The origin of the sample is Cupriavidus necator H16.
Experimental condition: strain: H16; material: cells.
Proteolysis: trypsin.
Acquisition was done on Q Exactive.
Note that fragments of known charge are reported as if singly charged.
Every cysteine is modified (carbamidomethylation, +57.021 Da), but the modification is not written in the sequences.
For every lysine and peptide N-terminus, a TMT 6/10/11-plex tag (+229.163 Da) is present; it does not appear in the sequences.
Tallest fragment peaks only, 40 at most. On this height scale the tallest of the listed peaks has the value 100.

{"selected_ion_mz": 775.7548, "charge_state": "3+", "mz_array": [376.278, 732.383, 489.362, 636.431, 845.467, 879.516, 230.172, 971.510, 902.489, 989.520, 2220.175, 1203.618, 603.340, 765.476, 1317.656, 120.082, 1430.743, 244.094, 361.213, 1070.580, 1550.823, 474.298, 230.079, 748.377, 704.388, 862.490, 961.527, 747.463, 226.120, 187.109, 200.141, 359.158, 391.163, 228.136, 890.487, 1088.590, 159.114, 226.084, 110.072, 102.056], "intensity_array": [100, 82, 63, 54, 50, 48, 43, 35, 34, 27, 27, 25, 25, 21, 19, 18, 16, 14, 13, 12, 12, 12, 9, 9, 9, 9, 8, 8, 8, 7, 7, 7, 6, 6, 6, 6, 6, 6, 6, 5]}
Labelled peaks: 376.28 y(1); 489.36 y(2); 636.43 y(3); 765.48 y(4); 879.52 y(5); 704.39 y(10)++; 748.38 b(4); 747.46 y(4)-H2O; 862.49 y(5)-NH3; 359.16 internal GSVD; 391.16 internal NEF; 102.06 E immonium; 120.08 F immonium; 230.17 intact tag
Likeliest peptide: M[Oxidation]LEEIGSVDNINEFIK
How sure: highly likely
Modifications: oxidation on M1; Monoisotopic mass: 2324.2339 Da; Intensity explained: 45%; Backbone bonds with an ion: 7 of 15; Taxon: Cupriavidus necator; Neutral mass: 2324.243 Da; Order not shown by the fragments: M1-E4, I5-G6, S7-I11